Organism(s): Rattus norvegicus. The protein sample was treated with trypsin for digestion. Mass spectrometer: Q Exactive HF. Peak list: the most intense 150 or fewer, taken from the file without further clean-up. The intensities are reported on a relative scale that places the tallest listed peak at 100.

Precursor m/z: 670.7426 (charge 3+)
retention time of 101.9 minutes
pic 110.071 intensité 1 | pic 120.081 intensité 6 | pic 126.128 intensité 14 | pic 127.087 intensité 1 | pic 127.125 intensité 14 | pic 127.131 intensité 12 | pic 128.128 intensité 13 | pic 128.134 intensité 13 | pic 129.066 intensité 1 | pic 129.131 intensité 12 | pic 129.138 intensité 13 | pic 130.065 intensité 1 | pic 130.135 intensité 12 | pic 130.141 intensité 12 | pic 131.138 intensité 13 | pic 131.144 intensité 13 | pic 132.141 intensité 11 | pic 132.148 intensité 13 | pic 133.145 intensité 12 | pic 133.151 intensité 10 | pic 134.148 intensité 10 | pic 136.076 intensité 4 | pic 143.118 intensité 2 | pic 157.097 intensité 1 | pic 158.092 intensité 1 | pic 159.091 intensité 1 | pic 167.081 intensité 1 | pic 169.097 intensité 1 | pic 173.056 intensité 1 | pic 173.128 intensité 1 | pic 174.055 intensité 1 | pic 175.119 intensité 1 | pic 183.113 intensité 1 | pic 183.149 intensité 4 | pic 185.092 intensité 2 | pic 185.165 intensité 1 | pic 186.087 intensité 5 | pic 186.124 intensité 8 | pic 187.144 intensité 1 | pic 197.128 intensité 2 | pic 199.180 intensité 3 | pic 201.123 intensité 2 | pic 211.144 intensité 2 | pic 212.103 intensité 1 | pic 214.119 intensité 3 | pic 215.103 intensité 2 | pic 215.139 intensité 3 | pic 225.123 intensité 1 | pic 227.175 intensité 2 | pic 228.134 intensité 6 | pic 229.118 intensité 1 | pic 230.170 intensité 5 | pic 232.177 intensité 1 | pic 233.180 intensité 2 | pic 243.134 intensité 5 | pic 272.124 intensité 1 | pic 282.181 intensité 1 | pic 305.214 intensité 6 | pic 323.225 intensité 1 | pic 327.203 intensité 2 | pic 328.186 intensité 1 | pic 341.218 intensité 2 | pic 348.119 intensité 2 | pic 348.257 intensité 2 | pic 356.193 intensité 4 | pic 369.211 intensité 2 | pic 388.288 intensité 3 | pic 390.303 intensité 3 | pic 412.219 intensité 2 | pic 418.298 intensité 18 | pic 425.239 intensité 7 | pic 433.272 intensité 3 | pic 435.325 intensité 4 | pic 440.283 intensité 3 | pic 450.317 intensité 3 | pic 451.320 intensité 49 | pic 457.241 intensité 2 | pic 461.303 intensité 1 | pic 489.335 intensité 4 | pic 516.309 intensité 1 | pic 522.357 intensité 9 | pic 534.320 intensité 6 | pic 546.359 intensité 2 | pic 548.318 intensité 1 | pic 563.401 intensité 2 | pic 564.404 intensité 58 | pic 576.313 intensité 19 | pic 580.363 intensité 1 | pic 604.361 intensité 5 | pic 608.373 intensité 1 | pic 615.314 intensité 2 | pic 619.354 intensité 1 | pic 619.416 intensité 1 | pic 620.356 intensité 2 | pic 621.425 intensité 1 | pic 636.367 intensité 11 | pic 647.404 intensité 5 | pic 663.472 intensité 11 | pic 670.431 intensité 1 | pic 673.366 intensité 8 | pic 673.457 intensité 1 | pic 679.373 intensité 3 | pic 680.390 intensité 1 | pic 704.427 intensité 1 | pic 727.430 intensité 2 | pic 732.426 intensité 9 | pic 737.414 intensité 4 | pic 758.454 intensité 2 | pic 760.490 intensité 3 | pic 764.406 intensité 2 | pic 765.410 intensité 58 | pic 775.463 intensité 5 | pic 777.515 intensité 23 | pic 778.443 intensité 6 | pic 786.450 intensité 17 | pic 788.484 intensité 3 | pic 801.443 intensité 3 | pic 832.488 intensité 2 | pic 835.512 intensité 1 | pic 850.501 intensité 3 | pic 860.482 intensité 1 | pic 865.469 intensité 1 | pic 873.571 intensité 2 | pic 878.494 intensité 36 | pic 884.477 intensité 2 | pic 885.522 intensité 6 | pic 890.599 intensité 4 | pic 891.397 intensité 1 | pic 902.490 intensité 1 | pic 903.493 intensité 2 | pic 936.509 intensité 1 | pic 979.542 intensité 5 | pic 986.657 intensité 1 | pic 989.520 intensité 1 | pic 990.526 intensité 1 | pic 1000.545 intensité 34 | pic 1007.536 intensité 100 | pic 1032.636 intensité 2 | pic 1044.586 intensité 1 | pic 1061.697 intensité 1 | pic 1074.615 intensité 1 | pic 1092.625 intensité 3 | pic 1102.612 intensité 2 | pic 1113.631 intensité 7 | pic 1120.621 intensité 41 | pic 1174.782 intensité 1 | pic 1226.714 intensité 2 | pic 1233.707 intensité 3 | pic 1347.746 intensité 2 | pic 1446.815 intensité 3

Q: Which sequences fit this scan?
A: [TMTpro]-IW[Dioxidation]ELELINVLK[TMTpro]
Confidence: very likely, 90%

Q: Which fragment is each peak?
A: 451.320 y(1), 564.404 y(2), 663.472 y(3), 777.515 y(4), 890.599 y(5), 418.298 b(1), 636.367 b(2), 765.410 b(3), 878.494 b(4), 1007.536 b(5), 1120.621 b(6), 1233.707 b(7), 1347.746 b(8), 1446.815 b(9), 760.490 y(4)-NH3, 873.571 y(5)-NH3, 986.657 y(6)-NH3, 860.482 b(4)-H2O, 989.520 b(5)-H2O, 1102.612 b(6)-H2O, 390.303 a(1), 608.373 a(2), 737.414 a(3), 850.501 a(4), 979.542 a(5), 1092.625 a(6), 186.124 int(NV-CO), 199.180 int(LI-CO), 214.119 int(NV), 215.139 int(EL-CO), 225.123 int(EL-H2O), 227.175 int(LI), 228.134 int(IN), 243.134 int(EL), 327.203 int(INV), 341.218 int(LIN), 348.119 int(W[Dioxidation]E), 440.283 int(LINV), 159.091 Imm-W, 305.214 whole tag, 126.128 reporter ion, 127.125 reporter ion, 127.131 reporter ion, 128.128 reporter ion, 128.134 reporter ion, 129.131 reporter ion, 129.138 reporter ion, 130.135 reporter ion, 130.141 reporter ion, 131.138 reporter ion, 131.144 reporter ion, 132.141 reporter ion, 132.148 reporter ion, 133.145 reporter ion, 133.151 reporter ion, 134.148 reporter ion, 990.526 b(5)-H2O iso1

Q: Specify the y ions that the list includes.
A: y1, y2, y3, y4 and y5.

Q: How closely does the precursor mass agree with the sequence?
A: Calculated m/z 670.7425 implies an error of +0.1 ppm.